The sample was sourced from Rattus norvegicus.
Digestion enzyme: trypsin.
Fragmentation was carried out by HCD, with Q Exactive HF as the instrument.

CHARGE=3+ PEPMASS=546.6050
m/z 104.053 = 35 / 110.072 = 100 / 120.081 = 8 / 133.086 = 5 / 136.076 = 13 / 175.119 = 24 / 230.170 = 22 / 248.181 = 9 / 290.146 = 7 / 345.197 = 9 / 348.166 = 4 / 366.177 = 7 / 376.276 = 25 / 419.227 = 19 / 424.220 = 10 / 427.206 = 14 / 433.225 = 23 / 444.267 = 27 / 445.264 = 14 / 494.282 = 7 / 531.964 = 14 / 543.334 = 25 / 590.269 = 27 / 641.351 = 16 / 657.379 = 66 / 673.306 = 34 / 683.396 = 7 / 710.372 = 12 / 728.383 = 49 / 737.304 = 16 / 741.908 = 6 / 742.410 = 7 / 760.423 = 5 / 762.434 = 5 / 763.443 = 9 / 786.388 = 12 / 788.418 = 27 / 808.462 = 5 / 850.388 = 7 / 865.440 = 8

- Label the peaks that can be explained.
  M immonium 104.053; H immonium 110.072; Y immonium 136.076; y1 175.119; intact tag 230.170; y2 290.146; b1 345.197; y3 427.206; b2 444.267; b3 543.334; y4 590.269; b4 657.379; y5-CH4SO 673.306; y5 737.304; a5 760.423; y6-CH4SO 786.388; b5 788.418; y6 850.388

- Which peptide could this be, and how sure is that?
  [+229.1629]-DVVNMLM[+15.9949]YHDR
Confidence in the match: 99%

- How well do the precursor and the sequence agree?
  The error is +1.7 ppm, given a calculated m/z of 546.6041.

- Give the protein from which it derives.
  Glycogen phosphorylase, brain form (Pygb, P53534), residues 761 to 771.

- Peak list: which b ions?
  b1, b2, b3, b4 and b5.